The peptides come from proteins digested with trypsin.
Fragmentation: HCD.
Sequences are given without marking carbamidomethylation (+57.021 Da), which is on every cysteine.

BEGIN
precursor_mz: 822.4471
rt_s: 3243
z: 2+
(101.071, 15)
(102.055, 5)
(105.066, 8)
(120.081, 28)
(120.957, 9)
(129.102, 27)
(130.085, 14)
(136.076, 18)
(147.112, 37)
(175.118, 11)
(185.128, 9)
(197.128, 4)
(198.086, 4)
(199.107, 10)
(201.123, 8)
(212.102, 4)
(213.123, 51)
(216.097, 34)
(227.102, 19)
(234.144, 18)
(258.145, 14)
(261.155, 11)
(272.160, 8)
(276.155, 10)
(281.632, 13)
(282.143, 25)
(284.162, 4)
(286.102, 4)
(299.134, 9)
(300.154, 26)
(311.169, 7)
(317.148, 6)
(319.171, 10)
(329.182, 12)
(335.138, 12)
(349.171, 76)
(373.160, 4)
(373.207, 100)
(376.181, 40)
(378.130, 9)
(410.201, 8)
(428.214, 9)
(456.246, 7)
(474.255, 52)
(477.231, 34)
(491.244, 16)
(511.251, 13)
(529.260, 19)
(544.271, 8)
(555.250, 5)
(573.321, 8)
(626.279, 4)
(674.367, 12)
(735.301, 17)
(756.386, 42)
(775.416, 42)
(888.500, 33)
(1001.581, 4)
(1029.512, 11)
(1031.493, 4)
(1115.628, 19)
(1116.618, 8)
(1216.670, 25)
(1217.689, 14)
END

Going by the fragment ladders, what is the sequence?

The precursor has m/z 822.4471 and charge 2+, which gives a neutral mass of 1642.880 Da.

y ladder from the C-terminus, baseline water + proton = 19.018:
y1 147.112: +128.094 = K
y2 276.155: +129.043 = E
y3 373.207: +97.052 = P
y4 474.255: +101.048 = T
y5 573.321: +99.066 = V
y6 674.367: +101.046 = T
y7 775.416: +101.049 = T
y8 888.500: +113.084 = L/I
y9 1001.581: +113.081 = L/I
y10 1115.628: +114.047 = N
y11 1216.670: +101.042 = T
The gap from the last y ion to the whole peptide (MH+) is 427.22, which corresponds to a gap that this step does not resolve

In the b series, reading runs from the N-terminus and begins at a proton (1.007):
b ion 213.123: +212.116 = a gap that this step does not resolve
b ion 300.154: +87.031 = S
b ion 428.214: +128.060 = Q
b ion 529.260: +101.046 = T
b ion 756.386: +227.126 = a mass that would fit A + R, or L/I + N, or Q + V

Partial sequence: <gap 212.116>SQTNLLTTVTPEK. I and L are not distinguished.

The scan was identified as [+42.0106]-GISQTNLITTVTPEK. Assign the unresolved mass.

The gap of 212.116 is [+42.0106]-GI, calculated 212.116.
The peptide's calculated mass is 1642.878 Da.

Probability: 0.99
Peak annotations: {"y3": 373.207, "y4": 474.255, "b2": 213.123, "y7": 775.416, "b7": 756.386, "y1": 147.112, "int. SQ": 216.097, "y8": 888.500, "y1-18": 129.102, "b3": 300.154, "b3-18": 282.143, "y11": 1216.670, "int. PE": 227.102, "b5": 529.260, "y10": 1115.628, "Imm-Q": 101.071, "y2-18": 258.145, "y1-17": 130.085, "b5-18": 511.251, "int. ISQ": 329.182, "y6": 674.367, "int. TP": 199.107, "y2": 276.155, "a2": 185.128, "b4": 428.214, "int. IS": 201.123, "y5": 573.321, "a3": 272.160, "b4-18": 410.201, "int. ISQ-18": 311.169, "y4-18": 456.246, "Imm-E": 102.055, "b6-17": 626.279, "int. SQ-18": 198.086, "y9": 1001.581}